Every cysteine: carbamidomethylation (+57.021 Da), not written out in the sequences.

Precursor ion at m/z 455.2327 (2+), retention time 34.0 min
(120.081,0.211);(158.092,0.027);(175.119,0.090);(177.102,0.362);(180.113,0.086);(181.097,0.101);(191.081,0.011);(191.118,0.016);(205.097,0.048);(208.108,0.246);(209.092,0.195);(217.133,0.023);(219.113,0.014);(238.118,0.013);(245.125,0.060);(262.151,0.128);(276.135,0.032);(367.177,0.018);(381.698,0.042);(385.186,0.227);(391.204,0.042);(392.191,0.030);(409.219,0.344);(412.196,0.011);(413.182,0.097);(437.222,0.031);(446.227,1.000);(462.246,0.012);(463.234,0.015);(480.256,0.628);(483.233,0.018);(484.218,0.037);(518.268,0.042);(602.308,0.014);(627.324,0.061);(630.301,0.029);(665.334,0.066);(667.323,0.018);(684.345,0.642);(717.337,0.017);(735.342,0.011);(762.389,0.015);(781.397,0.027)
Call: QPGFAFSR
Reliability: confident
Mods: none
Bond coverage: 7 of 7
Protein: Polycomb protein SUZ12 (SUZ12, Q15022)
Precursor neutral mass: 908.451 Da
Order not shown by the fragments: none
Peak annotations: p-18^2 (446.227), y6 (684.345), y4 (480.256), internal-GF-28 (177.102), y3 (409.219), b2-18 (208.108), imm F (120.081), b2-17 (209.092), y2 (262.151), b4-17 (413.182), y1 (175.119), y5 (627.324), y2-17 (245.125), internal-GF (205.097), y7^2 (391.204), b5-17 (484.218), internal-GFA (276.135), y3-17 (392.191), b6-18 (630.301), y1-17 (158.092), y7 (781.397), y6-17 (667.323), b5-18 (483.233), b7-18 (717.337), internal-FA-28 (191.118), y4-17 (463.234), internal-FA (219.113), y4-18 (462.246), b4-18 (412.196), b7 (735.342)

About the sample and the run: The sample analysed here came from Homo sapiens. The enzyme used for digestion was trypsin. Peptides were fragmented with HCD.